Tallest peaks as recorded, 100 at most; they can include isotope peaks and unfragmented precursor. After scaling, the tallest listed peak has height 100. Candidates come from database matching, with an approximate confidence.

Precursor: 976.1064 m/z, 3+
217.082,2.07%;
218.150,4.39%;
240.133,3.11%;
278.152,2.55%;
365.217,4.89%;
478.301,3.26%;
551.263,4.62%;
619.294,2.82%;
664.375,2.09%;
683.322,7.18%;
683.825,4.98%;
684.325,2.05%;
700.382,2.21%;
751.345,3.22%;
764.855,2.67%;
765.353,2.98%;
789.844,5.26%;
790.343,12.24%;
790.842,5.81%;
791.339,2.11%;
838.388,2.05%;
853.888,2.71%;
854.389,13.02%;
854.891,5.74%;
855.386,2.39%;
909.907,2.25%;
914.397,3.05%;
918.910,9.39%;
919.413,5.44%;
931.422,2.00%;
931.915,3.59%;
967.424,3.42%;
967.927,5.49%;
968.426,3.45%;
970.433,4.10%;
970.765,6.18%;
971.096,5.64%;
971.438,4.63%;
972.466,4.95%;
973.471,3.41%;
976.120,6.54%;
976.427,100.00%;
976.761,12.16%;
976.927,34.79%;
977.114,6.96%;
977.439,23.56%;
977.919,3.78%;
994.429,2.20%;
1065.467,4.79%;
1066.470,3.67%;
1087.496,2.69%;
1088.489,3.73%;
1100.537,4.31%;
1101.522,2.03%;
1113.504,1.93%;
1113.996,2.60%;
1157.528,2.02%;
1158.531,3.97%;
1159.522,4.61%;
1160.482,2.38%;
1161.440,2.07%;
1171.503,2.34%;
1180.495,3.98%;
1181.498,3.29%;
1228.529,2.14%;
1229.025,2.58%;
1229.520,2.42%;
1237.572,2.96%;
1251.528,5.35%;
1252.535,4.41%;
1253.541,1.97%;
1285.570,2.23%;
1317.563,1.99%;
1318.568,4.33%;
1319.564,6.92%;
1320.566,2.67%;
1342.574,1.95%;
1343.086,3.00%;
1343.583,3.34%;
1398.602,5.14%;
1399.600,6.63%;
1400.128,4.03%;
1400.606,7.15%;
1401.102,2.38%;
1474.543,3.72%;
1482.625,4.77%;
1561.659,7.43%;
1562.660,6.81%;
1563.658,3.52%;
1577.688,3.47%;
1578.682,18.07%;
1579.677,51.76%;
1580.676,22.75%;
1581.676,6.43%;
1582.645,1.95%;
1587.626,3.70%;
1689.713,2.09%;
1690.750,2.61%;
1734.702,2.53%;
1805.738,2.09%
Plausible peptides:
* KNDLDDSLQAHQYFADANEAESWMK (99%)
Calculated mass: 2925.2876 Da; Matched intensity: 23%; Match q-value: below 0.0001; Precursor neutral mass: 2925.297 Da; Order not shown by the fragments: D3-L4, S7-H11, N18-E19, A20-E21, S22-W23, M24-K25
Assigned peaks:
278.152: y2
551.263: y4
619.294: b11++
683.322: b12++
683.825: b12++ 13C
684.325: b12++ 13C2
751.345: y6
764.855: b13++
765.353: b13++ 13C
838.388: b14++
931.422: b16++
970.433: parent-NH3+++
970.765: parent-NH3+++ 13C
971.096: parent-NH3+++ 13C2
971.438: parent-NH3+++ 13C3
994.429: y8
1065.467: y9
1066.470: y9 13C
1088.489: b19++
1113.504: y19++
1113.996: y19++ 13C
1180.495: y10
1181.498: y10 13C
1228.529: y21++
1229.025: y21++ 13C
1229.520: y21++ 13C2
1237.572: b11
1251.528: y11
1252.535: y11 13C
1253.541: y11 13C2
1342.574: y23++
1343.086: y23++ 13C
1343.583: y23++ 13C2
1398.602: y12
1399.600: y24++
1561.659: y13
1562.660: y13 13C
1563.658: y13 13C2
1689.713: y14
Likely co-fragmented peptide: DEKPYC(cam)ADC(cam)FGELFAK (2+), giving y2 218.150, y3 365.217, y4 478.301, y10 1157.528, y11 1317.563

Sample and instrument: The sample originates from Nasonia vitripennis. Peptides were produced with trypsin as the protease. MS/MS acquired on Q Exactive HF.